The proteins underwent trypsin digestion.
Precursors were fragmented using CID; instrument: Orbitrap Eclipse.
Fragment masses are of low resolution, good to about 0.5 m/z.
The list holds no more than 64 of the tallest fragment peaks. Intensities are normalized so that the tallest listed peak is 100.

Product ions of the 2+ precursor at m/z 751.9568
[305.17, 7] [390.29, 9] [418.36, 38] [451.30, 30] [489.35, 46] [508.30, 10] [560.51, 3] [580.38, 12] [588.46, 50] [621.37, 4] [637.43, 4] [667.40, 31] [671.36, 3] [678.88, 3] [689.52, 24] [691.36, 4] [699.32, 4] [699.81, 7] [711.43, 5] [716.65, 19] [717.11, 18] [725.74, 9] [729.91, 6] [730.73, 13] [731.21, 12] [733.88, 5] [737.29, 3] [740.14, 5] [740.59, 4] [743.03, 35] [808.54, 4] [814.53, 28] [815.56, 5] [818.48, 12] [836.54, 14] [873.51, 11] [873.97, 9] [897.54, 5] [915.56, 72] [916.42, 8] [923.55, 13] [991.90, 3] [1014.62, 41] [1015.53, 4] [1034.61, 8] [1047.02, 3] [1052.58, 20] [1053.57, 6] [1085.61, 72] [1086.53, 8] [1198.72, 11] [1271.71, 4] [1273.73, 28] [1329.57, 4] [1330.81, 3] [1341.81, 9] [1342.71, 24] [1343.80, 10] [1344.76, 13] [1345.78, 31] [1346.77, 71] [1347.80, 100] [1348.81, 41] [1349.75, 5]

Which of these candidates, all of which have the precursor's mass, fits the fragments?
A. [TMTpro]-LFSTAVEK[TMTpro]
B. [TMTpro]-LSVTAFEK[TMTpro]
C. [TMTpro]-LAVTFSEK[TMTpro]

Choice C, [TMTpro]-LAVTFSEK[TMTpro].

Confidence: confident
Matched peaks:
390.29,a1
418.36,b1
451.30,y1
489.35,b2
560.51,a3
580.38,y2
588.46,b3
667.40,y3
671.36,b4-H2O
689.52,b4
743.03,precursor-H2O++
808.54,a5
814.53,y4
815.56,y4 isotope
818.48,b5-H2O
836.54,b5
897.54,y5-H2O
915.56,y5
916.42,y5 isotope
923.55,b6
1014.62,y6
1015.53,y6 isotope
1034.61,b7-H2O
1052.58,b7
1053.57,b7 isotope
1085.61,y7
1086.53,y7 isotope